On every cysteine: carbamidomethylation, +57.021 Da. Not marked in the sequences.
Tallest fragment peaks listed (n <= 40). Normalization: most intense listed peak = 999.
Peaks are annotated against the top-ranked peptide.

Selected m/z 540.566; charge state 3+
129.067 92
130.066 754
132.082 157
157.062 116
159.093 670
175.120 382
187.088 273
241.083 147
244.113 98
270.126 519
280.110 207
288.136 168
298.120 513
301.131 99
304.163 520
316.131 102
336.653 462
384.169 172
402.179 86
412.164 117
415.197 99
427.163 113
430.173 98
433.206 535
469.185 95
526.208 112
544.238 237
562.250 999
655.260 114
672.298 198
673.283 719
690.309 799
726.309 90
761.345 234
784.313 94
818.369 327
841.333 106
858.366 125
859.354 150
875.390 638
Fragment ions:
175.120 → y(1)
304.163 → y(2)
433.206 → y(3)
562.250 → y(4)
690.309 → y(5)
761.345 → y(6)
818.369 → y(7)
875.390 → y(8)
316.131 → b(2)
415.197 → y(3)-H2O
544.238 → y(4)-H2O
672.298 → y(5)-H2O
673.283 → y(5)-NH3
336.653 → y(5)-H2O++
858.366 → y(8)-NH3
298.120 → b(2)-H2O
427.163 → b(3)-H2O
784.313 → b(7)-H2O
841.333 → b(8)-H2O
288.136 → a(2)
129.067 → internal GA
301.131 → internal GGW
430.173 → internal WEGG
159.093 → imm(W)
Call: EWEGGWGGAQEEER, confident
Modified residues: none; Molecular formula: C69H94N20O26; Intensity explained: 72%; Protein: C-type lectin domain family 11 member A (CLEC11A, Q9Y240); Location: 28-41; Organism: Homo sapiens; Measured neutral mass: 1618.676 Da; Residues the ladder does not order: E1-W2, E3-W6

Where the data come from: The biological source of the sample is Homo sapiens. Protein cleavage by trypsin. Frag. method: HCD.